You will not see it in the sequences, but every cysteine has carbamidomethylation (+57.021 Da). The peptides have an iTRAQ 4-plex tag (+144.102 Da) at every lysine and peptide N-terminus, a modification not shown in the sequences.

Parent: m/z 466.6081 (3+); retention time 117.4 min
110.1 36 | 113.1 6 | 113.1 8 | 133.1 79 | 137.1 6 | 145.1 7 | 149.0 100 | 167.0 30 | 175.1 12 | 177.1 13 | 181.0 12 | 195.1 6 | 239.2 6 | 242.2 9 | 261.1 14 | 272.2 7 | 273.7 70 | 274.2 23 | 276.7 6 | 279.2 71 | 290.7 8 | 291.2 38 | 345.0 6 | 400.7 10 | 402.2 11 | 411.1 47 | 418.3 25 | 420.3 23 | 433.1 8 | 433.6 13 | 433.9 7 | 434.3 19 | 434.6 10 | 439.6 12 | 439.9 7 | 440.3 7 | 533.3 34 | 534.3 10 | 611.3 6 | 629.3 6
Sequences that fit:
1) KYERLSTGR, fairly confident
Modifications: only the fixed ones
Chemical formula: C55[13C]6H104N18[15N]2O17
Calculated mass: 1396.8030 Da
Mass error: -0.4 ppm
Matched intensity: 24%
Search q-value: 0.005
Protein match: Microsomal triglyceride transfer protein large subunit (MTTP, P55157)
Position in protein: 843-851
Species: Homo sapiens
Peak assignments:
- 273.7: y7^3
- 533.3: y5 or b6^2
- 167.0: y3^2
- 420.3: y4
- 433.6: b4^2
- 175.1: y1
- 400.7: y7-H2O^2
- 290.7: b2^2

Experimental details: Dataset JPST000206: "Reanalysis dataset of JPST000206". The specimen is from Homo sapiens. Sample details: strain: HCT116; material: cells; extract: IMAC phosphopeptide enrichment; itraq mix: metastatic clone (116, 117) and non-metastatic parent clone (114, 115). The protein sample was treated with trypsin for digestion. Note that the instrument was LTQ Orbitrap Velos. MS2 resolution: low (0.5 m/z tolerance).